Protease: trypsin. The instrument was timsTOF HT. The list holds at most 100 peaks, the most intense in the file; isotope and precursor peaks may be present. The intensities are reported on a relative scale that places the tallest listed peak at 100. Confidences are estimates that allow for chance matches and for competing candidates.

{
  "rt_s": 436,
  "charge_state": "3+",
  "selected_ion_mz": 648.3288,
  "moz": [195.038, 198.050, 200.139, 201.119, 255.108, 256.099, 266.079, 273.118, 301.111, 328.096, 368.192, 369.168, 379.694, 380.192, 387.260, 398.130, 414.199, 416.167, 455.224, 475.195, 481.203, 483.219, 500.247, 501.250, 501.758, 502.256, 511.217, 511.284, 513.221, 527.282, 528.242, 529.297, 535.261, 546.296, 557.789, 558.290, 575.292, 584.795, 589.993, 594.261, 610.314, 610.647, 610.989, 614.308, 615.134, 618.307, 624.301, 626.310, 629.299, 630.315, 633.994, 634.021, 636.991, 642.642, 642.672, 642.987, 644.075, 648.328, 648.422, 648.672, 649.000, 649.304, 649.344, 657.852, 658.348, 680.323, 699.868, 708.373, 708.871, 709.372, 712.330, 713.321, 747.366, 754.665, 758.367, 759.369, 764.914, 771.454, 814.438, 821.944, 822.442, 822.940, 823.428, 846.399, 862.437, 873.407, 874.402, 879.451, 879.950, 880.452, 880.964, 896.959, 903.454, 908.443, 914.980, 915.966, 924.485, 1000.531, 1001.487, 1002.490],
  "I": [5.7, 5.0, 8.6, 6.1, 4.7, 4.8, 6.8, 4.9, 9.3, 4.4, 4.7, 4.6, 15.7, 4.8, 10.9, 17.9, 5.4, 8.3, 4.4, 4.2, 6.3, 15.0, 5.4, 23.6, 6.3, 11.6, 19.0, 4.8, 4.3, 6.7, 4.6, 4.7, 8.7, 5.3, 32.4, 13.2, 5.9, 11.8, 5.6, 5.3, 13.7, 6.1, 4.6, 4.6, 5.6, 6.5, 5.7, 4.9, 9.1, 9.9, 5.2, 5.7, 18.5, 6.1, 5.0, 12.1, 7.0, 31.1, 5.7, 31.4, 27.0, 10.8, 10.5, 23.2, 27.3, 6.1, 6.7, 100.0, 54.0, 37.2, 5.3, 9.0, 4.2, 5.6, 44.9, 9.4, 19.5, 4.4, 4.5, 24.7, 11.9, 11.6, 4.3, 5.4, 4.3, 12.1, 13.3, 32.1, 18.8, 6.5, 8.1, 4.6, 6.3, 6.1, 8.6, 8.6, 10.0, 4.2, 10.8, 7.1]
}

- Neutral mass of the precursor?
  Taking the proton mass 1.00728 off the m/z and then multiplying by 3 gives 1941.965 Da.

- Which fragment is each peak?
  546.296 -> y4; 758.367 -> y6 +PD; 379.694 -> y6²⁺; 873.407 -> y7 +D; 1001.487 -> y8 +K; 501.250 -> y8²⁺; 557.789 -> y9²⁺ +I; 657.852 -> y11²⁺ +TV; 708.373 -> y12²⁺ +T; 764.914 -> y13²⁺ +L; 821.944 -> y14²⁺ +N; 879.451 -> y15²⁺ +D; 914.980 -> y16²⁺ +A; 610.314 -> y16³⁺; 301.111 -> b4; 528.242 -> b6 +NL; 629.299 -> b7 +T; 699.868 -> y12-NH3²⁺; 398.130 -> b5-NH3; 511.217 -> b6-NH3; 712.330 -> b8-H2O; 713.321 -> b8-NH3; 924.485 -> b10-H2O; 527.282 -> b11-NH3²⁺; 584.795 -> b12-NH3²⁺; 273.118 -> a4; 500.247 -> a6; 642.642 -> prec-NH3³⁺; 648.328 -> prec³⁺; 414.199 -> internal ADNL; 380.192 -> y6²⁺+i; 558.290 -> y9²⁺+i; 610.647 -> y16³⁺+i; 658.348 -> y11²⁺+i; 708.871 -> y12²⁺+i; 709.372 -> y12²⁺+2i; 759.369 -> y6+i; 822.442 -> y14²⁺+i; 822.940 -> y14²⁺+2i; 879.950 -> y15²⁺+i; 880.452 -> y15²⁺+2i; 1002.490 -> y8+i

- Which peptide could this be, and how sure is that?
  1. GGADNLTTVIKDPDEIER (0.99)